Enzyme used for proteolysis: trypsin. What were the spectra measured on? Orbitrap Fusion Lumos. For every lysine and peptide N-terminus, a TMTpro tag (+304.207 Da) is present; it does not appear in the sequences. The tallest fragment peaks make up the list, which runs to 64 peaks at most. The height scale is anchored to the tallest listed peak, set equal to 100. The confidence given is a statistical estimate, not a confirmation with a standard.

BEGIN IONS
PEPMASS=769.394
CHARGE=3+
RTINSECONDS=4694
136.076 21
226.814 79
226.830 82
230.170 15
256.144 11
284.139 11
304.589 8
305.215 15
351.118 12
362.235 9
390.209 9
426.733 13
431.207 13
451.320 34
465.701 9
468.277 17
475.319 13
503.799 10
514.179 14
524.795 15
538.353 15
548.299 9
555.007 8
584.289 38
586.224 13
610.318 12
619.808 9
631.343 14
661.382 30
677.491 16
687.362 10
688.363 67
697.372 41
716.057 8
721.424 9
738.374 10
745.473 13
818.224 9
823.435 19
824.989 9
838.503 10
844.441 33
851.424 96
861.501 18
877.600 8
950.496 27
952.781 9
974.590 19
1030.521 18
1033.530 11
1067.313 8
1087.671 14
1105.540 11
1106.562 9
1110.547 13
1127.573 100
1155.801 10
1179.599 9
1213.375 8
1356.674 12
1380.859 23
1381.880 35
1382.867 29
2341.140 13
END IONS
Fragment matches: 390.209 is y3 +SQR | 584.289 is y5 +GH | 697.372 is y6 +I | 844.441 is y7 +F | 1030.521 is y8 +W | 1127.573 is y9 +P | 1356.674 is y11 +TQ | 468.277 is b1 +Y | 631.343 is b2 +Y | 688.363 is b3 +G | 851.424 is b4 +Y | 950.496 is b5 +V | 1179.599 is b7 +TQ | 1110.547 is y9-NH3 | 619.808 is y10-NH3++ | 1033.530 is b6-H2O | 823.435 is a4 | 256.144 is internal PW-CO | 284.139 is internal PW | 431.207 is internal PWF | 738.374 is internal PWFIGH | 136.076 is immonium Y | 305.215 is cleaved tag
Possible sequences:
  YYGYVTQPWFIGHSQR: 99%
Modified residues: only the fixed ones
Calculated monoisotopic mass: 2305.1605 Da
Share of listed intensity explained: 47%
Backbone bonds with an ion: 11 of 15
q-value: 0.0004
Residues whose order the peaks leave open: T6-Q7, G12-H13, S14-R16